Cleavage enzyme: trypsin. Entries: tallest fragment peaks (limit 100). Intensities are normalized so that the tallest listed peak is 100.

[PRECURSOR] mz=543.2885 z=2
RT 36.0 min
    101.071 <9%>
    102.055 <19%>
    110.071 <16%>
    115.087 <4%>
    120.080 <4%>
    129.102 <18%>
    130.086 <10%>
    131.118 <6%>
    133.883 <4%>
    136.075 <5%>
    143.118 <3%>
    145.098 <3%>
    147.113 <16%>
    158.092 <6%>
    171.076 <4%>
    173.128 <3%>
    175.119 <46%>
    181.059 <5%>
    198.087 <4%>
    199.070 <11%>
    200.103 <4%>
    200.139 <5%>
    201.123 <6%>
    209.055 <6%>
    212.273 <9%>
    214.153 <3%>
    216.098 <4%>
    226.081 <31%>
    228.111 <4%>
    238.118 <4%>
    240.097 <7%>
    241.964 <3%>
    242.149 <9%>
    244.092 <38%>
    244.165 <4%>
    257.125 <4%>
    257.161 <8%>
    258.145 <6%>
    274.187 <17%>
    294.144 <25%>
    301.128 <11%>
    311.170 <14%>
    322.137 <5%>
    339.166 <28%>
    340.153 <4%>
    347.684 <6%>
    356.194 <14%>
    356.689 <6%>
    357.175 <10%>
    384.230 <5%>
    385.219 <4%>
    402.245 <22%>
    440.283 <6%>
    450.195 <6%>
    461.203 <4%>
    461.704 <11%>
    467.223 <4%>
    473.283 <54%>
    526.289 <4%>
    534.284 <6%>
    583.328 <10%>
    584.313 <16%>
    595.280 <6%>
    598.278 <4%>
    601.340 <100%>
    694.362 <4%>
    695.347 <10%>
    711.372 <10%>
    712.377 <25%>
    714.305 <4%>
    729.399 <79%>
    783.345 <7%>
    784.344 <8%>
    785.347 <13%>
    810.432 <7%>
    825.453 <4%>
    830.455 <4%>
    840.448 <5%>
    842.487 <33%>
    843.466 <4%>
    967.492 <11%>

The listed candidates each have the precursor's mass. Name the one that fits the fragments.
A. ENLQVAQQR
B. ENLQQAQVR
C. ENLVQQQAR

The answer is ENLQQAQVR, option B. How many b and y ions does each candidate match? 7 for A, 9 for B and 6 for C.

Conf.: 0.99
Peak assignments: Q immonium (101.071), a1 (102.055), y1-NH3 (158.092), y1 (175.119), QA internal (200.103), LQ-CO internal (214.153), a2 (216.098), b2-H2O (226.081), LQ internal (242.149), b2 (244.092), QQ internal (257.125), y2-NH3 (257.161), y2 (274.187), b3-H2O (339.166), b3-NH3 (340.153), NLQ internal (356.194), y6-NH3++ (356.689), b3 (357.175), y3-NH3 (385.219), y3 (402.245), b4-H2O (467.223), y4 (473.283), precursor-H2O++ (534.284), y5-NH3 (584.313), b5-H2O (595.280), y5 (601.340), y6-NH3 (712.377), y6 (729.399), y7-NH3 (825.453), y7 (842.487)